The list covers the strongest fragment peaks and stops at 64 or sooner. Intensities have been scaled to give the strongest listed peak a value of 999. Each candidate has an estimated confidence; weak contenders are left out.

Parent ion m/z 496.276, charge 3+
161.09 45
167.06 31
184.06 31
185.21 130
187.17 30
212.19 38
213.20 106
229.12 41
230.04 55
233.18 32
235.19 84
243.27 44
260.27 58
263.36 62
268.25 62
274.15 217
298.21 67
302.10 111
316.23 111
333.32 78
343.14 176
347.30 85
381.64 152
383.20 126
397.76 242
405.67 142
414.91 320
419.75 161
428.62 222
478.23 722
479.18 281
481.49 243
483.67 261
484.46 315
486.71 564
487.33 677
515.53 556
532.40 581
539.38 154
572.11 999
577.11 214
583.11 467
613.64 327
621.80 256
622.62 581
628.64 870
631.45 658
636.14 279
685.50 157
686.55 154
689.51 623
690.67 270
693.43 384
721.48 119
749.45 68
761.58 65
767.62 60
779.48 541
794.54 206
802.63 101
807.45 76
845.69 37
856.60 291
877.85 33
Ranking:
#1 SSK[+8.0142]GPDLYVYLTK[+8.0142] (confidence 0.40)
Precursor neutral mass: 1485.806 Da
Peak identities: 233.18 -> b5++, 316.23 -> y5++, 347.30 -> b7++, 397.76 -> y6++, 419.75 -> b8-H2O++, 428.62 -> b8++, 478.23 -> b9++, 532.40 -> y4, 631.45 -> y5, 693.43 -> b7, 794.54 -> y6, 856.60 -> b8

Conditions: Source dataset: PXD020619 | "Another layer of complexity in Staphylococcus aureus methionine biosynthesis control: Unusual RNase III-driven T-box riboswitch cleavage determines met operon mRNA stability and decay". Species of origin: Staphylococcus aureus subsp. aureus str. Newman. Conditions of this sample: strain: Newman; material: cells; medium: chemically defined medium without methionine; treatment: methionine addition after methionine deprivation; dose: 10 mM methionine. For digestion, trypsin was used. Fragment tolerance: 0.5 m/z.